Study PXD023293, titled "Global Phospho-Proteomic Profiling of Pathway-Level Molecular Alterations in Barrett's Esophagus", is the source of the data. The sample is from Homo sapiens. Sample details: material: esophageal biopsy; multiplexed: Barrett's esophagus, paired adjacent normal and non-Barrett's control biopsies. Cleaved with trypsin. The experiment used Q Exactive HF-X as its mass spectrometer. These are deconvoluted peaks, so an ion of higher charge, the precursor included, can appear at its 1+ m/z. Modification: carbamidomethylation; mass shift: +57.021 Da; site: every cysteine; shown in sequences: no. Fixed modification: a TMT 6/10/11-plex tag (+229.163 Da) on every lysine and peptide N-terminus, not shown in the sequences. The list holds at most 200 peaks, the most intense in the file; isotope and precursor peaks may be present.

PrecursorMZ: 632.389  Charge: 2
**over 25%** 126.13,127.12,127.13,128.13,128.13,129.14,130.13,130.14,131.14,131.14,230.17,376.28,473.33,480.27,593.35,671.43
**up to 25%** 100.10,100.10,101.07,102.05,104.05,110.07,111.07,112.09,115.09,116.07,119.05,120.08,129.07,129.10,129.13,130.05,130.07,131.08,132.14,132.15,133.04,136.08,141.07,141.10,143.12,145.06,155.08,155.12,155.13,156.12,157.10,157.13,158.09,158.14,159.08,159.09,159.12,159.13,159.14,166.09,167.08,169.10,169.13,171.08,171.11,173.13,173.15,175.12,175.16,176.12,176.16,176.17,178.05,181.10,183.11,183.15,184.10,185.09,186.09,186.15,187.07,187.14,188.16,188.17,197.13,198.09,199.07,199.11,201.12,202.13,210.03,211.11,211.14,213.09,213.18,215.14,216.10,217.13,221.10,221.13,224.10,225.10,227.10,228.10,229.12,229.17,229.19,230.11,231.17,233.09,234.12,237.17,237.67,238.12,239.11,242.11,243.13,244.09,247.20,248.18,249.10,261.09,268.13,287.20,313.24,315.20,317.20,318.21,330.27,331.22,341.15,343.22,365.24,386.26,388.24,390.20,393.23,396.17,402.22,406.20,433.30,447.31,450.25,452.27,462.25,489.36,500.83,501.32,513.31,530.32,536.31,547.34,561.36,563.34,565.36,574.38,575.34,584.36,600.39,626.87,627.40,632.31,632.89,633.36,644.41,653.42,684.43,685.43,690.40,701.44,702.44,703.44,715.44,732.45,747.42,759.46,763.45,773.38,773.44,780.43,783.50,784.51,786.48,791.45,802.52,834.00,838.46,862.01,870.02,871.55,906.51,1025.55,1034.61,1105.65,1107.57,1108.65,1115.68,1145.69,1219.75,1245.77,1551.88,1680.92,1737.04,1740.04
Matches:
* YSLPTPK	99%
Modified residues: only the fixed ones
Formula: C54[13C]8H100N10[15N]2O15
Bonds covered: 6 of 6
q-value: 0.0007
Protein match: RNA-binding protein NOB1 (NOB1, Q9ULX3)
Residues: 324-330
Precursor neutral mass: 1262.763 Da
Assigned peaks: 126.13 (reporter ion), 127.12 (reporter ion), 127.13 (reporter ion), 128.13 (reporter ion), 128.13 (reporter ion), 129.13 (reporter ion), 129.14 (reporter ion), 130.13 (reporter ion), 130.14 (reporter ion), 131.14 (reporter ion), 131.14 (reporter ion), 132.14 (reporter ion isotope), 132.15 (reporter ion isotope), 136.08 (immonium Y), 171.11 (int(PT-CO)), 173.13 (int(SL-CO)), 181.10 (int(PT-H2O)), 183.11 (int(SL-H2O)), 183.15 (int(LP-CO)), 199.11 (int(PT)), 201.12 (int(SL)), 202.13 (int(SL) isotope), 211.14 (int(LP)), 230.17 (intact tag), 231.17 (intact tag isotope), 365.24 (a1), 376.28 (y1), 393.23 (b1), 452.27 (a2), 462.25 (b2-H2O), 473.33 (y2), 480.27 (b2), 565.36 (a3), 574.38 (y3), 575.34 (b3-H2O), 593.35 (b3), 653.42 (y4-H2O), 671.43 (y4), 690.40 (b4), 763.45 (a5), 773.44 (b5-H2O), 784.51 (y5), 791.45 (b5), 871.55 (y6)